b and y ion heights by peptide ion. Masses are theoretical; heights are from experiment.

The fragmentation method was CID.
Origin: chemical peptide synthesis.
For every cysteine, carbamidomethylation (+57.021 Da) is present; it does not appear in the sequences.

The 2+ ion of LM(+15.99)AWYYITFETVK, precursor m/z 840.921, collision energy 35
[
- 261.127/1000 [b2]
- 332.164/1801 [b3]
- 347.229/600 [y3]
- 476.271/900 [y4]
- 518.243/1500 [b4]
- 582.303/100 [y9++]
- 623.340/1899 [y5]
- 675.342/100 [y10++]
- 681.307/2800 [b5]
- 710.861/100 [y11++]
- 724.388/4500 [y6]
- 784.379/900 [y12++]
- 844.370/200 [b6]
- 957.454/2400 [b7]
- 1000.535/8198 [y8]
- 1058.502/700 [b8]
- 1163.598/10000 [y9]
- 1205.570/500 [b9]
- 1334.613/500 [b10]
- 1349.678/3899 [y10]
- 1420.715/8999 [y11]
- 1435.660/200 [b11]
- 1534.729/100 [b12]
]

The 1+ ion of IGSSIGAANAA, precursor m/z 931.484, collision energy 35
[
- 417.209/100 [y5]
- 458.261/200 [b5]
- 474.231/1600 [y6]
- 515.282/200 [b6]
- 586.320/900 [b7]
- 587.315/1500 [y7]
- 657.357/2200 [b8]
- 674.347/800 [y8]
- 761.379/1100 [y9]
- 771.400/3101 [b9]
- 818.400/200 [y10]
- 842.437/10000 [b10]
]

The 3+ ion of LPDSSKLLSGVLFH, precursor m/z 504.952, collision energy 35
[
- 156.077/357 [y1]
- 211.144/714 [b2]
- 303.145/357 [y2]
- 371.211/714 [b7++]
- 416.229/1071 [y3]
- 427.753/1785 [b8++]
- 471.269/714 [b9++]
- 515.298/357 [y4]
- 549.314/357 [b11++]
- 550.827/357 [y10++]
- 572.319/1429 [y5]
- 594.343/2143 [y11++]
- 605.856/357 [b12++]
- 628.330/714 [b6]
- 651.856/5357 [y12++]
- 659.351/2857 [y6]
- 679.390/357 [b13++]
- 700.383/10000 [y13++]
- 741.414/714 [b7]
- 772.435/714 [y7]
]

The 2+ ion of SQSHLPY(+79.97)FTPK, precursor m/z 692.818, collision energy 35
[
- 216.098/200 [b2]
- 244.166/1100 [y2]
- 303.130/100 [b3]
- 345.213/500 [y3]
- 440.189/1500 [b4]
- 492.282/100 [y4]
- 520.716/100 [b8++]
- 541.757/1500 [y8++]
- 553.273/5298 [b5]
- 571.239/500 [b9++]
- 585.273/3799 [y9++]
- 619.766/200 [b10++]
- 649.302/200 [y10++]
- 650.326/300 [b6]
- 735.311/300 [y5]
- 832.364/10000 [y6]
- 893.355/200 [b7]
- 945.448/3601 [y7]
- 1040.424/600 [b8]
- 1082.507/600 [y8]
- 1141.471/1200 [b9]
- 1169.539/800 [y9]
- 1238.524/200 [b10]
]